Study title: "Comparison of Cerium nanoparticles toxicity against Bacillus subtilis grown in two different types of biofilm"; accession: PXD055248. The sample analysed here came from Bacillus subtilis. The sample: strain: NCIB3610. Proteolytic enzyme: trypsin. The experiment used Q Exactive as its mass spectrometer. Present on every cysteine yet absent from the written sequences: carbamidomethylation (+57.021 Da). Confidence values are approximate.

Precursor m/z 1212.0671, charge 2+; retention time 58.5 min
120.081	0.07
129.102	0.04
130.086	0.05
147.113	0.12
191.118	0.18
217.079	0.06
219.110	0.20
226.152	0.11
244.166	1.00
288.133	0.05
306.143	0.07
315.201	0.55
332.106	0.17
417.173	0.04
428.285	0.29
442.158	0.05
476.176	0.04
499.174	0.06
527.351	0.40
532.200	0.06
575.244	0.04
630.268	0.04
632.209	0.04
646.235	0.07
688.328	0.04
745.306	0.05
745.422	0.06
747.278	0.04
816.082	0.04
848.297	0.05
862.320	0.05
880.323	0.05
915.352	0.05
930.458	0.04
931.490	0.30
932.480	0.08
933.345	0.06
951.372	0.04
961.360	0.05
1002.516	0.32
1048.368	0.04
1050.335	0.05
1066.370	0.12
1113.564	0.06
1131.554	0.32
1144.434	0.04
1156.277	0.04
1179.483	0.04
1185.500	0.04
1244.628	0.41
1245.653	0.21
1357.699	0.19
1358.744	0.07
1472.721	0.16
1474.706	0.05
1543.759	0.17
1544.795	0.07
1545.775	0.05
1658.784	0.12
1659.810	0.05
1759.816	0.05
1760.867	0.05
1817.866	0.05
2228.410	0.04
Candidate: AFSEDGGTDADILEAGEW[Dioxidation]VLAPK [90%]
PTMs: dioxidation on W18 | Calculated monoisotopic mass: 2422.1176 Da | Bond coverage: 15 of 22 | Precursor neutral mass: 2422.120 Da
Matched peaks: 147.113 y1 | 244.166 y2 | 315.201 y3 | 428.285 y4 | 527.351 y5 | 745.422 y6 | 931.490 y8 | 1002.516 y9 | 1131.554 y10 | 1244.628 y11 | 219.110 b2 | 306.143 b3 | 880.323 b9 | 951.372 b10 | 1066.370 b11 | 1179.483 b12 | 129.102 y1-18 | 130.086 y1-17 | 226.152 y2-18 | 1113.564 y10-18 | 288.133 b3-18 | 417.173 b4-18 | 532.200 b5-18 | 646.235 b7-18 | 747.278 b8-18 | 862.320 b9-18 | 933.345 b10-18 | 1048.368 b11-18 | 191.118 a2 | 217.079 internal-SE | 332.106 internal-SED | 476.176 internal-AGEW[Dioxidation] | 120.081 imm(F)